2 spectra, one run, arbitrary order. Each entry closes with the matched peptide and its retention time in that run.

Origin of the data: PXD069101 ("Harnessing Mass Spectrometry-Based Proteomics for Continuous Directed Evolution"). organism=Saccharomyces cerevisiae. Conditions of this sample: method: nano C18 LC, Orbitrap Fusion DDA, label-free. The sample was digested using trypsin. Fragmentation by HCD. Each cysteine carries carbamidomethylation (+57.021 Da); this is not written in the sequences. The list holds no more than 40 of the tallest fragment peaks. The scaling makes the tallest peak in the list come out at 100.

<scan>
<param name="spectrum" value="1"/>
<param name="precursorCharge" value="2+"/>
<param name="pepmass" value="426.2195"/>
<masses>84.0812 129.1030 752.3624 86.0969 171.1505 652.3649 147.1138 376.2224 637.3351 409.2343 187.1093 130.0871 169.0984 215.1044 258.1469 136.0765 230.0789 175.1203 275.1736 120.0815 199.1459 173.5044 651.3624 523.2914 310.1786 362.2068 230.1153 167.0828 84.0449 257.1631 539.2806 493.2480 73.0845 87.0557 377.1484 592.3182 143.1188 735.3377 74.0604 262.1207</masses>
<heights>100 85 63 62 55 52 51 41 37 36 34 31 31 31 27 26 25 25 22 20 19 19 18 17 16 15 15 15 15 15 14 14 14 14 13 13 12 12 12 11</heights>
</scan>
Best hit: VDNFTQK (99%)
What each peak is: imm(K-NH3) 84.0812, y1-H2O 129.1030, y6 752.3624, y1 147.1138, y3 376.2224, y5 637.3351, a2 187.1093, y1-NH3 130.0871, b2 215.1044, y2-NH3 258.1469, y2 275.1736, imm(F) 120.0815, y4 523.2914, imm(Q-NH3) 84.0449, y2-H2O 257.1631, imm(N) 87.0557, internal DNF 377.1484, y6-NH3 735.3377, imm(T) 74.0604
Elution time: 7.9 minutes

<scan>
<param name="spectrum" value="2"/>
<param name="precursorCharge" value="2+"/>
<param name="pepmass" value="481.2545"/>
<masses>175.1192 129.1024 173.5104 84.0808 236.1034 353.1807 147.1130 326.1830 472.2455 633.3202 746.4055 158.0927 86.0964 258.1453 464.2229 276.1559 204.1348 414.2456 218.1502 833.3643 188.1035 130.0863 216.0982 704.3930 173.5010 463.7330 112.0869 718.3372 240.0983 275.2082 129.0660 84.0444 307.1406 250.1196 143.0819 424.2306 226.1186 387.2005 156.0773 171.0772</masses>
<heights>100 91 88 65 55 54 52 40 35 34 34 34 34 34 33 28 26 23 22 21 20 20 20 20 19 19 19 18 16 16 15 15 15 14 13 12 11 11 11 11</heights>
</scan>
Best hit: NTINKDEK (99%)
What each peak is: y1-H2O 129.1024, imm(K-NH3) 84.0808, y1 147.1130, p-H2O²⁺ 472.2455, y5 633.3202, y6 746.4055, imm(L/I) 86.0964, y2-H2O 258.1453, y2 276.1559, a2 188.1035, y1-NH3 130.0863, b2 216.0982, imm(E-H2O) 84.0444, y7²⁺ 424.2306
Elution time: 6.1 minutes